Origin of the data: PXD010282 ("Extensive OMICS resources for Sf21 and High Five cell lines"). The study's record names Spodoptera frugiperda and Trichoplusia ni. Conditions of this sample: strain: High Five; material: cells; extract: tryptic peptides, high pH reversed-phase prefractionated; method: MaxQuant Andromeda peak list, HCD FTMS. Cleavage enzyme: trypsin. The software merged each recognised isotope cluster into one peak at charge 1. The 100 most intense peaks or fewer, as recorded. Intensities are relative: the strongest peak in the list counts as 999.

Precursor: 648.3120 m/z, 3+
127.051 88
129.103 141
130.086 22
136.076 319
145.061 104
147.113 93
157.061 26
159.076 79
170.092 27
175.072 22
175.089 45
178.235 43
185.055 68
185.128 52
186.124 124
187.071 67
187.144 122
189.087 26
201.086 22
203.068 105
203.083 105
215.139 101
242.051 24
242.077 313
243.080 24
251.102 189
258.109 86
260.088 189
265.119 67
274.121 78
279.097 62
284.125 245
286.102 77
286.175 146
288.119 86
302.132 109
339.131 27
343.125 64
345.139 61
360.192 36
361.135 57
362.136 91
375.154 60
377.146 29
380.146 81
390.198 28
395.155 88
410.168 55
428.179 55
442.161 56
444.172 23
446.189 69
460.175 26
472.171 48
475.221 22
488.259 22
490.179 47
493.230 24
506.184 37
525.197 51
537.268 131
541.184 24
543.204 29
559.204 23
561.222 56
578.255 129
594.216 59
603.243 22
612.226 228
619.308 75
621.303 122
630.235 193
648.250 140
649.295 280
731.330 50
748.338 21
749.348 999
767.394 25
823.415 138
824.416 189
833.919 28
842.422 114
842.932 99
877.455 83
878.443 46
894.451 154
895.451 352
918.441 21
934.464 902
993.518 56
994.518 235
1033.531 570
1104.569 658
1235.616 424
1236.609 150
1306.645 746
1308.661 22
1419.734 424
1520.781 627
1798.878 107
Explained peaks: y1 (147.113), y3 (390.198), y4 (537.268), y6 (749.348), y8 (934.464), y9 (1033.531), y10 (1104.569), y11 (1235.616), y12 (1306.645), y13 (1419.734), y14 (1520.781), y15 2+ (842.422), y16 (1798.878), b2 (145.061), b3 (260.088), y1-H2O (129.103), y1-NH3 (130.086), y6-H2O (731.330), y15-NH3 2+ (833.919), b2-H2O (127.051), b3-H2O (242.077), b5-H2O (506.184), int. SD-CO (175.072), int. AM-CO (175.089), int. SD-H2O (185.055), int. LA (185.128), int. GK (186.124), int. TL-CO (187.144), int. SD (203.068), int. AM (203.083), int. TL (215.139), int. DY-CO (251.102), int. YT (265.119), int. AMA (274.121), int. DY (279.097), int. TLA (286.175), int. DYT-H2O (362.136), int. DFN (377.146), int. DYT (380.146), int. DYTL (493.230), int. PDFNE (603.243), imm. Y (136.076), b3-H2O M+1 (243.080), y11 M+1 (1236.609)
Possible peptides: {"GSDYTLAMAVGKPDFNEK": 0.99}
Modifications: none
Chemical formula: C85H131N21O29S
Calculated mass: 1941.9142 Da
Precursor mass error: -0.0 ppm
Backbone bonds with an ion: 13 of 17
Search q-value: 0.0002
Precursor neutral mass: 1941.914 Da